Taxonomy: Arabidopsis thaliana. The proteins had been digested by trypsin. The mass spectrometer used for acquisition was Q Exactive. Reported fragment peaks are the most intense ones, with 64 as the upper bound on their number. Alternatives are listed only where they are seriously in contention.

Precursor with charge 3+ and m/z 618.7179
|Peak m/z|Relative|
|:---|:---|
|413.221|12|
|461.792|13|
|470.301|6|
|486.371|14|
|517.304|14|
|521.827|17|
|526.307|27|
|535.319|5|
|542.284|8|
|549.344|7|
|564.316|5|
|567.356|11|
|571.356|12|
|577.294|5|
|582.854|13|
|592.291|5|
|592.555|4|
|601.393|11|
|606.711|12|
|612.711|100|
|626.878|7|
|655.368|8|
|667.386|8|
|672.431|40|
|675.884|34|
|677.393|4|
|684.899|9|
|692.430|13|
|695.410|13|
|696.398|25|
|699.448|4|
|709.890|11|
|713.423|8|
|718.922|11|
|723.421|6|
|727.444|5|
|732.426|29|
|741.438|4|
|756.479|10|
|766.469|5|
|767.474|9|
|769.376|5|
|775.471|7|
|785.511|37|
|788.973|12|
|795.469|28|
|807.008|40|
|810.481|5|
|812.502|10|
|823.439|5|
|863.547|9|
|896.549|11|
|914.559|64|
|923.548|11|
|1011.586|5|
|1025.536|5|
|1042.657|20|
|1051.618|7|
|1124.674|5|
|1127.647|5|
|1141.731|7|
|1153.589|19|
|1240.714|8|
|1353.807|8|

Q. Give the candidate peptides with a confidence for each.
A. QLTKLEVKEIADILLK, probability 99%

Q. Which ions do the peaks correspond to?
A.
461.792  b8-H2O²⁺
470.301  int. KLEV
486.371  y4
521.827  y9²⁺
526.307  b9-H2O²⁺
535.319  b9²⁺
567.356  b5-NH3
571.356  y10²⁺
582.854  b10-H2O²⁺
601.393  y5
612.711  precursor-H2O³⁺
626.878  y11-H2O²⁺
672.431  y6
675.884  b12-H2O²⁺
684.899  b12²⁺
692.430  y12²⁺
695.410  b6-H2O
696.398  b6-NH3
713.423  b6
732.426  b13-H2O²⁺
741.438  b13²⁺
756.479  y13²⁺
785.511  y7
788.973  b14-H2O²⁺
795.469  b7-NH3
807.008  y14²⁺
812.502  b7
863.547  y15²⁺
896.549  y8-H2O
914.559  y8
923.548  b8-NH3
1042.657  y9
1051.618  b9-H2O
1141.731  y10